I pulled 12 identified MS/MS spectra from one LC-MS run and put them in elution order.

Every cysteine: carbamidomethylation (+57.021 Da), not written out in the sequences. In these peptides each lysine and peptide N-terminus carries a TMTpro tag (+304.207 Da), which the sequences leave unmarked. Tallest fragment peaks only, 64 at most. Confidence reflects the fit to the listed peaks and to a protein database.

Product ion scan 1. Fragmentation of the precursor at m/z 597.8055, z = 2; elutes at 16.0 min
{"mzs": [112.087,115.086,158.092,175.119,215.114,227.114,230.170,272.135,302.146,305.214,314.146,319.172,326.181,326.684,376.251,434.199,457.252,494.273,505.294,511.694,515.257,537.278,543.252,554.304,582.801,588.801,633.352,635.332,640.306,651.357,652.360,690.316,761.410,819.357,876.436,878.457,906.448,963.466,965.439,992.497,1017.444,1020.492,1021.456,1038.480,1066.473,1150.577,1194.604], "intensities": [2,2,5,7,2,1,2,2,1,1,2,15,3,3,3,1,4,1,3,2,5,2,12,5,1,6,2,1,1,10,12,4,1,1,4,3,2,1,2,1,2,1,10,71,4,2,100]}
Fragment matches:
112.087  imm. R-NH3
158.092  y1-NH3+
175.119  y1+
215.114  y2-NH3+
302.146  y3-NH3+
305.214  whole tag
319.172  y3+
376.251  b1+
434.199  y4+
505.294  b2+
588.801  p-H2O++
633.352  b3+
690.316  y6+
761.410  b4+
819.357  y7+
876.436  b5+
963.466  b6+
992.497  a7+
1020.492  b7+
1194.604  p+
ID: AEQQDSGR
Probability: 0.99
Calculated mass: 1193.5961 Da

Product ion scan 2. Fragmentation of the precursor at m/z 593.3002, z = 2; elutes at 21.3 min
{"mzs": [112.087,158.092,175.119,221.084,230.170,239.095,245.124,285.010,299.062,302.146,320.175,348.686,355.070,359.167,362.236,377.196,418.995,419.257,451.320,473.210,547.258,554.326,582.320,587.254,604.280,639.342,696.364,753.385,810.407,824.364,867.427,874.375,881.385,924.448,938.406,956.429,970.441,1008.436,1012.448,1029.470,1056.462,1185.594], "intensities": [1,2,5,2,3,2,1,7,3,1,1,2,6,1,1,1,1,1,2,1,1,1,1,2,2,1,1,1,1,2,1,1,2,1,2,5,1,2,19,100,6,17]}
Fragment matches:
112.087  imm. R-NH3
158.092  y1-NH3+
175.119  y1+
245.124  y2-NH3+
302.146  y3-NH3+
359.167  y4-NH3+
362.236  b1+
419.257  b2+
473.210  y6-NH3+
547.258  y7+
554.326  a3+
582.320  b3+
587.254  y8-NH3+
604.280  y8+
639.342  b4+
696.364  b5+
753.385  b6+
810.407  b7+
824.364  y10+
867.427  b8+
924.448  b9+
1185.594  p+
ID: GGYGGGGGGSR
Probability: 0.90
Calculated mass: 1184.5859 Da

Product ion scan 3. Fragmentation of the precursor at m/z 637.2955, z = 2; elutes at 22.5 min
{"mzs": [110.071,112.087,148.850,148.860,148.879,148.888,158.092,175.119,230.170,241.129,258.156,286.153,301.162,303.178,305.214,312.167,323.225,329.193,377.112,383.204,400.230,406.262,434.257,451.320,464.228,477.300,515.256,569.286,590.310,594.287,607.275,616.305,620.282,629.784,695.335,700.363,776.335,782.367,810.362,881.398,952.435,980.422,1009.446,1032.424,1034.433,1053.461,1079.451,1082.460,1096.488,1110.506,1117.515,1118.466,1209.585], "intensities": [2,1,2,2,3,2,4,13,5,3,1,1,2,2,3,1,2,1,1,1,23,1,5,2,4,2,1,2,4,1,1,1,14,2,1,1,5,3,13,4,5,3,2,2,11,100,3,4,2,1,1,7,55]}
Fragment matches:
112.087  imm. R-NH3
158.092  y1-NH3+
175.119  y1+
258.156  y2-CH4SO+
305.214  whole tag
329.193  y3-CH4SO+
400.230  y4-CH4SO+
406.262  a1+
434.257  b1+
464.228  y4+
515.256  y5-CH4SO+
594.287  b2+
616.305  y6-CH4SO+
695.335  b3+
776.335  y7-CH4SO+
782.367  a4+
810.362  b4+
881.398  b5+
952.435  b6+
ID: ECTDAAM(ox)R
Probability: 0.90
Calculated mass: 1272.5763 Da

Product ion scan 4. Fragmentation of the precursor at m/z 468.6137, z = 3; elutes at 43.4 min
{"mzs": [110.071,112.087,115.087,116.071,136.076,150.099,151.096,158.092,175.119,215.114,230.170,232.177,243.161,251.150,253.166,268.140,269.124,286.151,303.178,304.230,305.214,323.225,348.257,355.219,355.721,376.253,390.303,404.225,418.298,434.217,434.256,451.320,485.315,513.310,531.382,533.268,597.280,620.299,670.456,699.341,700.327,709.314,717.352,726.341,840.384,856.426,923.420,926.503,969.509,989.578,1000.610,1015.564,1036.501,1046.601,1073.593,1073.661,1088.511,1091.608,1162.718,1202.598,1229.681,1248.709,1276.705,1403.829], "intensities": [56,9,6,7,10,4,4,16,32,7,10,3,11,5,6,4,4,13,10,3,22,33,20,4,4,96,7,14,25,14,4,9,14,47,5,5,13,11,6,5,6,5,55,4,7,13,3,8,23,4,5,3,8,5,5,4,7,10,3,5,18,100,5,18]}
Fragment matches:
112.087  imm. R-NH3
158.092  y1-NH3+
175.119  y1+
215.114  y2-NH3+
286.151  y3-NH3+
303.178  y3+
305.214  whole tag
390.303  a1+
404.225  y4+
418.298  b1+
531.382  b2+
533.268  y5+
620.299  y6+
670.456  b3-NH3+
699.341  y7-H2O+
700.327  y7-NH3+
717.352  y7+
856.426  y8-NH3+
969.509  y9-NH3+
1000.610  b6+
1403.829  p+
ID: IIRPSETAGR
Probability: 0.99
Calculated mass: 1402.8217 Da

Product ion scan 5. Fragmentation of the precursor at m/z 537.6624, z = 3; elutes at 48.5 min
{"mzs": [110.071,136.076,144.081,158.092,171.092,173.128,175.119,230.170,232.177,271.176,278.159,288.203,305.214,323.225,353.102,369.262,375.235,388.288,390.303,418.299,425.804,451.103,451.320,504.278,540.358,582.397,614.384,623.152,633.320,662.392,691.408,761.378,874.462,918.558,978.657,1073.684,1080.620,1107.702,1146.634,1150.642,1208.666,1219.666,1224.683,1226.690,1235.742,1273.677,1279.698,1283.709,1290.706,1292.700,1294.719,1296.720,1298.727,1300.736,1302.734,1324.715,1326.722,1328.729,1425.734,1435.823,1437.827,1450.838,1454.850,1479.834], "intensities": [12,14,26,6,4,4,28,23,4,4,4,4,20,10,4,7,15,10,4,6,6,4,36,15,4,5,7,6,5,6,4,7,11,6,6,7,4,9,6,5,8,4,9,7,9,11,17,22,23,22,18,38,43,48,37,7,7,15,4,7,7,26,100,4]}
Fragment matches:
158.092  y1-NH3+
175.119  y1+
271.176  y2-NH3+
288.203  y2+
305.214  whole tag
369.262  b1++
375.235  y3+
425.804  b2++
504.278  y4+
633.320  y5+
662.392  b6++
761.378  y6+
874.462  y7+
978.657  b3+
1107.702  b4+
ID: KIQEESLR
Probability: 0.90
Calculated mass: 1609.9649 Da

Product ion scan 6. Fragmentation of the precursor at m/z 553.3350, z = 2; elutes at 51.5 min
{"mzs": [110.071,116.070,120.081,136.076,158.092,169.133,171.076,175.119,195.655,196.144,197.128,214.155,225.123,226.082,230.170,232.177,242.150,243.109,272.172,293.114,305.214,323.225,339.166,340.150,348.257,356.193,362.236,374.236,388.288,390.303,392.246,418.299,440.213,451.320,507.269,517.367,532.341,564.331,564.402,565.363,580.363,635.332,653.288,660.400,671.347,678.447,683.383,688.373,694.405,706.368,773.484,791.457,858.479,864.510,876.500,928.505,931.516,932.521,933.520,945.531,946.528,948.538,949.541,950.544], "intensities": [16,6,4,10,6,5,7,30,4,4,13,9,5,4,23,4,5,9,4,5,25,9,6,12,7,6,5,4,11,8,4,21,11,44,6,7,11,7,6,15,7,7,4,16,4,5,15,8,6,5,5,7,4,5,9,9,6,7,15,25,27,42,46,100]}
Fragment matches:
158.092  y1-NH3+
175.119  y1+
305.214  whole tag
390.303  a1+
418.299  b1+
532.341  b2+
660.400  b3+
671.347  y6-NH3+
688.373  y6+
773.484  b4+
ID: INQLSAR
Probability: 0.90
Calculated mass: 1104.6576 Da

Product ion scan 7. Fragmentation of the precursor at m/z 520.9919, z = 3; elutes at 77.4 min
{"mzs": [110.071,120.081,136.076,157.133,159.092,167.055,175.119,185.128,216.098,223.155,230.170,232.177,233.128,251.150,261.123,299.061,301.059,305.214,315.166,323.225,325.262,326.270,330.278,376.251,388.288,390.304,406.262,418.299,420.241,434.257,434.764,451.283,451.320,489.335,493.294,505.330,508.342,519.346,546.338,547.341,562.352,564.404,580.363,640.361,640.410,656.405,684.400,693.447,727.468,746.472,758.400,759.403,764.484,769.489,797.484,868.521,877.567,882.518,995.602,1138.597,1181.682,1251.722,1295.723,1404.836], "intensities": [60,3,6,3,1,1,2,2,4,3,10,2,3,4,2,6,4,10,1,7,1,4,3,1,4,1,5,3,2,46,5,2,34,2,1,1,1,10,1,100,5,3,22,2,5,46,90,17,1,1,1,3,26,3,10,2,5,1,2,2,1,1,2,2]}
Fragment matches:
110.071  imm. H
157.133  int(IA-CO)
185.128  int(IA)
223.155  int(LH-CO)
251.150  int(LH)
305.214  whole tag
406.262  a1+
434.257  b1+
434.764  b5++
451.320  y1+
519.346  a2+
547.341  b2+
562.352  y2-H2O+
580.363  y2+
656.405  a3+
684.400  b3+
693.447  y3+
746.472  y4-H2O+
764.484  y4+
769.489  a4+
797.484  b4+
868.521  b5+
877.567  y5+
ID: ELHIALEK
Probability: 0.99
Calculated mass: 1559.9532 Da

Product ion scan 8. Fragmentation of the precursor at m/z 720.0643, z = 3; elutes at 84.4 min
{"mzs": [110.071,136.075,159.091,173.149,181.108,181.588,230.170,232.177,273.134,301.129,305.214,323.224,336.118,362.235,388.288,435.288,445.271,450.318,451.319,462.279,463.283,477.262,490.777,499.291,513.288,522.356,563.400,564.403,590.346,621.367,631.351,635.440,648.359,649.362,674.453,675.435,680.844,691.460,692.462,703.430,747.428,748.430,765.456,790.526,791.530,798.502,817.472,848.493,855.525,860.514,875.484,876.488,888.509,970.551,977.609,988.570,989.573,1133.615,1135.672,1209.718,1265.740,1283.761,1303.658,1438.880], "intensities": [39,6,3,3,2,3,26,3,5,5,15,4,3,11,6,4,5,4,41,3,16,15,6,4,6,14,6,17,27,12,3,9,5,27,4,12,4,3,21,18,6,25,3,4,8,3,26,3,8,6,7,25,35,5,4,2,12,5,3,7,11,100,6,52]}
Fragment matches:
110.071  imm. H
136.075  imm. Y
305.214  whole tag
336.118  int(YDG)
362.235  b1+
451.319  y1+
477.262  b2+
513.288  b7++
522.356  y2+
590.346  b3+
635.440  y3+
675.435  a4+
680.844  b10++
703.430  b4+
798.502  y4+
817.472  b5+
855.525  y5+
860.514  a6+
888.509  b6+
970.551  y6+
1133.615  y7+
1303.658  b9+
ID: GDLLNAHYDGYLAK
Probability: 0.99
Calculated mass: 2157.1715 Da
Further peaks fit a co-eluting peptide: GTWVQLK (2+, m/z 720.45): b2+ 463.283, y2+ 564.403, b3+ 649.362, y3+ 692.462, b4+ 748.430, y4+ 791.530, b5+ 876.488, y5+ 977.609, b6+ 989.573

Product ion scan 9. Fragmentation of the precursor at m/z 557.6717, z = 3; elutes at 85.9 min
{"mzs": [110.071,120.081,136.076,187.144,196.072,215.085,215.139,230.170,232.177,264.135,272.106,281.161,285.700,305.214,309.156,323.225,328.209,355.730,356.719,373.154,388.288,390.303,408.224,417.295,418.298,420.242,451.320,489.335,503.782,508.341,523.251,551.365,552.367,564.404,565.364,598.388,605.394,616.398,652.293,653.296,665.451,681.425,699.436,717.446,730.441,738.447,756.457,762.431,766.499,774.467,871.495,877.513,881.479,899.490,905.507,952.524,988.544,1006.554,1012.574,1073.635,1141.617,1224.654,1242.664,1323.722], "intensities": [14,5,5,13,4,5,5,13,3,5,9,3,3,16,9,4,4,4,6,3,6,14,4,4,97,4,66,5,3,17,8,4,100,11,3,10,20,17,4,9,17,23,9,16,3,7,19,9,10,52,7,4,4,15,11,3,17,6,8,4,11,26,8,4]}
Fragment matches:
187.144  int(TI-CO)
215.139  int(TI)
305.214  whole tag
390.303  a1+
418.298  b1+
451.320  y1+
552.367  y2+
598.388  b3-H2O+
616.398  b3+
665.451  y3+
699.436  b4-H2O+
717.446  b4+
756.457  b5-H2O+
766.499  y4+
774.467  b5+
877.513  a6+
905.507  b6+
988.544  b7-H2O+
1006.554  b7+
ID: LPTTGMTITK
Probability: 0.99
Calculated mass: 1669.9934 Da

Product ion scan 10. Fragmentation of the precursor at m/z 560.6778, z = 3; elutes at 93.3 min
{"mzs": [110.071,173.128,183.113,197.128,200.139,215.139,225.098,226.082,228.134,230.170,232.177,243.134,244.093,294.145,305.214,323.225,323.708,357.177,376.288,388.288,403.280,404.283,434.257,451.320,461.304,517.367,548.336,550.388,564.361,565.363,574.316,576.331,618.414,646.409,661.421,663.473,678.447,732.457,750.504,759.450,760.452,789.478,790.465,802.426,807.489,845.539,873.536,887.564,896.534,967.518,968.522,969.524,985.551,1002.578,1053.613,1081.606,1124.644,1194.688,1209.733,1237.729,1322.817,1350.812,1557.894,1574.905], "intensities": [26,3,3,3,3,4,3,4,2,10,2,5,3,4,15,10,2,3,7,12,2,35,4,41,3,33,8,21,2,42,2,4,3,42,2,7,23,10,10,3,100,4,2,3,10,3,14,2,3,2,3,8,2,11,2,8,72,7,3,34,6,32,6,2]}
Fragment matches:
200.139  int(NI-CO)
215.139  int(LE-CO)
226.082  int(EN-H2O)
228.134  int(NI)
243.134  int(LE)
244.093  int(EN)
305.214  whole tag
357.177  int(LEN)
376.288  a1+
404.283  b1+
451.320  y1+
517.367  b2+
548.336  y2-NH3+
565.363  y2+
618.414  a3+
646.409  b3+
661.421  y3-NH3+
678.447  y3+
732.457  a4+
760.452  b4+
789.478  y4-H2O+
790.465  y4-NH3+
807.489  y4+
845.539  a5+
873.536  b5+
985.551  b6-NH3+
1002.578  b6+
ID: VLENIELNK
Probability: 0.99
Calculated mass: 1679.0115 Da

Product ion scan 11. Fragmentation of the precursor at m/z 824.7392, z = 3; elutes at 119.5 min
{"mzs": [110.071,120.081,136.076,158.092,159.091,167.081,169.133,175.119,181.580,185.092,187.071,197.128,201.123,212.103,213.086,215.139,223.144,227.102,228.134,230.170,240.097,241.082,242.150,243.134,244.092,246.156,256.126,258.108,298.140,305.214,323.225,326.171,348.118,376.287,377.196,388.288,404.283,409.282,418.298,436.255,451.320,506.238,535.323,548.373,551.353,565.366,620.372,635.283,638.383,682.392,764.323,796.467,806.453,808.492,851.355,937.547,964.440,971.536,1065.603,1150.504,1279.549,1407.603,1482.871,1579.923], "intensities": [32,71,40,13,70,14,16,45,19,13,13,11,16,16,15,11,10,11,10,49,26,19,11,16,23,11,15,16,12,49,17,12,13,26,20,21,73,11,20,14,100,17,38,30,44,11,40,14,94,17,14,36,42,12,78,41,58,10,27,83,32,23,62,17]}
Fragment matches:
120.081  imm. F
158.092  y1-NH3+
159.091  imm. W
175.119  y1+
187.071  int(EG)
201.123  int(LS)
215.139  int(EL-CO)
240.097  int(QE-H2O)
242.150  int(LQ)
243.134  int(EL)
246.156  y2+
258.108  int(QE)
305.214  whole tag
376.287  a1+
377.196  y3+
404.283  b1+
506.238  y4+
551.353  b2+
620.372  b3-H2O+
635.283  y5+
638.383  b3+
764.323  y6+
806.453  b4-H2O+
851.355  y7+
937.547  b5+
964.440  y8+
1065.603  b6+
1150.504  y10+
1279.549  y11+
1407.603  y12+
ID: VFSWLQQEGELSEEEMAR
Probability: 0.99
Calculated mass: 2471.1963 Da

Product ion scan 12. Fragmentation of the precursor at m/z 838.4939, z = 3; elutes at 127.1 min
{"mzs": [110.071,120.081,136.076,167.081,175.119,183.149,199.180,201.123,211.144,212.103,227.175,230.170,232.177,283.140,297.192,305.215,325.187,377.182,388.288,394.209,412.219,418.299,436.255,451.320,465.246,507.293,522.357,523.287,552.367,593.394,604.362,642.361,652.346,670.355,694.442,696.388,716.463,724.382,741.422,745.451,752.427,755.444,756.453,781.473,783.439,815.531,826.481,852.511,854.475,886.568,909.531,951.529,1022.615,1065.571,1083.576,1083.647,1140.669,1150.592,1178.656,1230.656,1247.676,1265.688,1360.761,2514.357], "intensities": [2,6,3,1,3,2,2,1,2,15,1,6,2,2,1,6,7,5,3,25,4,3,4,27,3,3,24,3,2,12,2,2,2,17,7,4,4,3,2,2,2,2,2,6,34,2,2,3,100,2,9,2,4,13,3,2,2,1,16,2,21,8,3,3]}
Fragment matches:
120.081  imm. F
199.180  int(II-CO)
201.123  int(LS)
212.103  int(PN)
227.175  int(II)
283.140  int(APN)
305.215  whole tag
325.187  int(PNL)
412.219  int(PNLS)
436.255  b1+
451.320  y1+
522.357  y2+
523.287  b2+
593.394  y3+
642.361  a3+
652.346  b3-H2O+
670.355  b3+
694.442  y4+
755.444  a4+
781.473  y5+
783.439  b4+
826.481  a5+
852.511  y6+
854.475  b5+
909.531  y7+
951.529  b6+
1022.615  y8+
1065.571  b7+
1178.656  b8+
1247.676  b9-H2O+
1265.688  b9+
1360.761  b10-H2O+
ID: MSFIAPNLSIIIGASTAAK
Probability: 0.99
Calculated mass: 2512.4584 Da

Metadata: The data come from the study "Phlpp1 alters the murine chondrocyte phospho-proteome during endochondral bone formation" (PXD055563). This sample is of Mus musculus origin. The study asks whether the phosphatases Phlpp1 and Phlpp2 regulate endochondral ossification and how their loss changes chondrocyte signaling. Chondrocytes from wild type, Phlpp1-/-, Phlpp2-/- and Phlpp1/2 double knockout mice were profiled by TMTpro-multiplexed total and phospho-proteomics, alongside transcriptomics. Sample conditions: material: chondrocytes; extract: total protein (unenriched); fraction: 07. The digesting enzyme was trypsin. MS used: Orbitrap Fusion Lumos.